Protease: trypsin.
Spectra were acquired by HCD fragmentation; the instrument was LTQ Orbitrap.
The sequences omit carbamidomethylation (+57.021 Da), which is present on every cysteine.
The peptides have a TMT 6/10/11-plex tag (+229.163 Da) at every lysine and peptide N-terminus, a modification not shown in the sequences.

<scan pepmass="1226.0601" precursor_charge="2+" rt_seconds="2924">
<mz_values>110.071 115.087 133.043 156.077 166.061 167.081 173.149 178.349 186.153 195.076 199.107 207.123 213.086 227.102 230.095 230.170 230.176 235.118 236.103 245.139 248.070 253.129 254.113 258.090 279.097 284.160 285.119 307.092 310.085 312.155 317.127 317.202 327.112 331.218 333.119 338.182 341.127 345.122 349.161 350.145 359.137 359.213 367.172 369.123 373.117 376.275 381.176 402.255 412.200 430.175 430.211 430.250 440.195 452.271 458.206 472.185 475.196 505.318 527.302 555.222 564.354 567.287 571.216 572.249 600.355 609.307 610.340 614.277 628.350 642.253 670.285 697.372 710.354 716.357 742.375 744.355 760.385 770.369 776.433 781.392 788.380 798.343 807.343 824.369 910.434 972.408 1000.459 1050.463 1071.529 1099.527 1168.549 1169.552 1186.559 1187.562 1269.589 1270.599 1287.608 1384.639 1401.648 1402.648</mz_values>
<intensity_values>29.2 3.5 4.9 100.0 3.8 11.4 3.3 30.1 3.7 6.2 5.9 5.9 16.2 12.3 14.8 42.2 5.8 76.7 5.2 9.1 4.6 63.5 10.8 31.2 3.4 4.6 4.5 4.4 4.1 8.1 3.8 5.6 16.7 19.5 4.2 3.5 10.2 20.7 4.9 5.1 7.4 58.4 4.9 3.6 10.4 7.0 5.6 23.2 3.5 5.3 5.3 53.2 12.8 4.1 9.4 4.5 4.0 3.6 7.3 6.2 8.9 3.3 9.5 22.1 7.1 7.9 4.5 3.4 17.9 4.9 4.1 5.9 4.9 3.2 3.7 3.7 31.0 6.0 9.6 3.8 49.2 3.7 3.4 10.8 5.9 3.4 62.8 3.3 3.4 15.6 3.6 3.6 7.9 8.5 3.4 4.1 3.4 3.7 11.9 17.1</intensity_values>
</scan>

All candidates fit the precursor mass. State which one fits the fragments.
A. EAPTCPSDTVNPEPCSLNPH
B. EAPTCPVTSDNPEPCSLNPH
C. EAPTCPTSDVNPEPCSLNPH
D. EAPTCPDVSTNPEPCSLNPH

D (EAPTCPDVSTNPEPCSLNPH). Looking at matched b and y ions, we get 13 for A, 13 for B, 13 for C and 16 for D.

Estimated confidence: 99%
Matched peaks: 110.071 is immonium H | 133.043 is immonium C(cam) | 156.077 is y1 | 199.107 is int(PT) | 213.086 is int(PD) | 227.102 is int(PE) | 230.095 is int(CP-CO) | 230.170 is whole tag | 235.118 is y2-H2O | 248.070 is int(CS) | 253.129 is y2 | 258.090 is int(CP) | 312.155 is int(PDV) | 327.112 is int(PCS-H2O) | 331.218 is a1 | 341.127 is int(PTC-H2O) | 345.122 is int(PCS) | 349.161 is y3-H2O | 350.145 is y3-NH3 | 359.137 is int(PTC) | 359.213 is b1 | 367.172 is y3 | 373.117 is int(CPD) | 402.255 is a2 | 430.175 is int(APTC) | 430.250 is b2 | 458.206 is int(PCSL) | 472.185 is int(CPDV) | 475.196 is int(CSLN) | 527.302 is b3 | 567.287 is y5 | 571.216 is int(PTCPD) | 572.249 is int(PCSLN) | 600.355 is a4 | 610.340 is b4-H2O | 614.277 is int(PDVSTN) | 628.350 is b4 | 670.285 is int(PTCPDV) | 760.385 is a5 | 770.369 is b5-H2O | 788.380 is b5 | 807.343 is y7-NH3 | 824.369 is y7 | 1000.459 is b7 | 1050.463 is y9 | 1071.529 is a8 | 1099.527 is b8 | 1168.549 is b9-H2O | 1169.552 is b9-H2O iso1 | 1186.559 is b9 | 1187.562 is b9 iso1 | 1269.589 is b10-H2O | 1270.599 is b10-H2O iso1 | 1287.608 is b10 | 1401.648 is b11 | 1402.648 is b11 iso1